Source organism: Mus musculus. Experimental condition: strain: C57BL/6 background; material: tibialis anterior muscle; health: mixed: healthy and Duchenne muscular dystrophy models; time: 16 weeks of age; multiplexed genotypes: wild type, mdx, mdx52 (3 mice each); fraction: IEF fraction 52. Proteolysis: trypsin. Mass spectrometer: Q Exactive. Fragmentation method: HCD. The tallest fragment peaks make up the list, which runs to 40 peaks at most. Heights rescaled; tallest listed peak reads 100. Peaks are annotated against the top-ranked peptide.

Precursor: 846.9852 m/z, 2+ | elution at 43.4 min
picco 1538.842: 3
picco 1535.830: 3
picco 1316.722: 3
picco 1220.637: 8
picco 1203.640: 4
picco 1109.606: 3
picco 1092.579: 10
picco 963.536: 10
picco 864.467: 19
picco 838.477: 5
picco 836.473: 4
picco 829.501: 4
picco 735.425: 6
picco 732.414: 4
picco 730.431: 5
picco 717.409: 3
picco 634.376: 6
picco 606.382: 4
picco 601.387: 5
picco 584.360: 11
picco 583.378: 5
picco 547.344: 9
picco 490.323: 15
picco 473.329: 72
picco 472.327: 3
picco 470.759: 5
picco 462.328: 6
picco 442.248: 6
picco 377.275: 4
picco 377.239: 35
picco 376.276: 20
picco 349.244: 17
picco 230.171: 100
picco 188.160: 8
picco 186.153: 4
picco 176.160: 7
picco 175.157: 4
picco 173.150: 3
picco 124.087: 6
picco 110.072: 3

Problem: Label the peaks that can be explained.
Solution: 376.28 [y1], 473.33 [y2], 601.39 [y3], 730.43 [y4], 829.50 [y5], 1203.64 [y9], 1316.72 [y10], 377.24 [b1], 490.32 [b2], 547.34 [b3], 634.38 [b4], 735.43 [b5], 864.47 [b6], 963.54 [b7], 1092.58 [b8], 1220.64 [b9], 583.38 [y3-H2O], 584.36 [y3-NH3], 717.41 [b5-H2O], 349.24 [a1], 462.33 [a2], 606.38 [a4], 836.47 [a6], 838.48 [prec-NH3++], 230.17 [whole tag]

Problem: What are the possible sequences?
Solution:
- (tmt)-FLGSTEVEQPK(tmt) - secure

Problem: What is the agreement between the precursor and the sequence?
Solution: The error is +3.5 ppm, given a calculated m/z of 846.9823.

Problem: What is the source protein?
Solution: PTB domain-containing engulfment adapter protein 1 (Gulp1, Q8K2A1), residues 31 to 41.

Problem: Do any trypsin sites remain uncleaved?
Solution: None.